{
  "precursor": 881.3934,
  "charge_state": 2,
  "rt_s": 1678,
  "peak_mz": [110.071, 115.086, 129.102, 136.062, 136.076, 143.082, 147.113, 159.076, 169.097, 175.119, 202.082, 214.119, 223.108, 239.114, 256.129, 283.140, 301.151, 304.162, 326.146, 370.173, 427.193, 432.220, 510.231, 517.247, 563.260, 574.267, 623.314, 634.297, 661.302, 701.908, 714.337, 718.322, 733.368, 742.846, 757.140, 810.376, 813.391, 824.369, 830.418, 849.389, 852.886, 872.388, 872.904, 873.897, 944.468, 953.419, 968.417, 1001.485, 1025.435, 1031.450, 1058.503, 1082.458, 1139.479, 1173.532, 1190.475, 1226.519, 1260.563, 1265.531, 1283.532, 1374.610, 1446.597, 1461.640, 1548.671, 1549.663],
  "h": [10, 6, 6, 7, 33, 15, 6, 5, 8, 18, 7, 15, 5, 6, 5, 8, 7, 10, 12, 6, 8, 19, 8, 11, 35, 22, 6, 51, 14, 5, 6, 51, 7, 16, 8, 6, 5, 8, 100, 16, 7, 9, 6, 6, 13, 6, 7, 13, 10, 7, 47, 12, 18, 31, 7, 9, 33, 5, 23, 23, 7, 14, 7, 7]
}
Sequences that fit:
* AAASSNSDGGNPVAMQER | 0.99
Formula: C68H112N24O29S; Calculated monoisotopic mass: 1760.7748 Da; Precursor error: -1.4 ppm; Explained intensity: 57%; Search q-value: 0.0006; Source protein: Protein phosphatase 1B (Ppm1b, Q99NF7); Residues: 435-452; Taxon: Mus musculus; Neutral mass: 1760.772 Da; Termini: one end was not made by the enzyme
Explained peaks: 115.086 (a_2) | 143.082 (b_2) | 159.076 (int AS) | 175.119 (y_1) | 202.082 (int SN) | 214.119 (b_3) | 283.140 (b_4-H2O) | 301.151 (b_4) | 304.162 (y_2) | 326.146 (int GGNP) | 370.173 (b_5-H2O) | 432.220 (y_3) | 563.260 (y_4) | 634.297 (y_5) | 733.368 (y_6) | 813.391 (y_7-NH3) | 830.418 (y_7) | 872.388 (p-H2O²⁺) | 944.468 (y_8) | 1001.485 (y_9) | 1058.503 (y_10) | 1173.532 (y_11) | 1260.563 (y_12) | 1374.610 (y_13) | 1461.640 (y_14) | 1548.671 (y_15) | 1549.663 (y_15 iso1)

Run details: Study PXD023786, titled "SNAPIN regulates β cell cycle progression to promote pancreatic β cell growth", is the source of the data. The sample was sourced from Mus musculus. Conditions of this sample: strain: Min6; material: pancreatic beta cell line cells; treatment: anti-Flag pull-down; extract: Flag immunoprecipitation eluate. Digestion: trypsin. Spectra were recorded on Orbitrap Fusion Lumos using HCD fragmentation.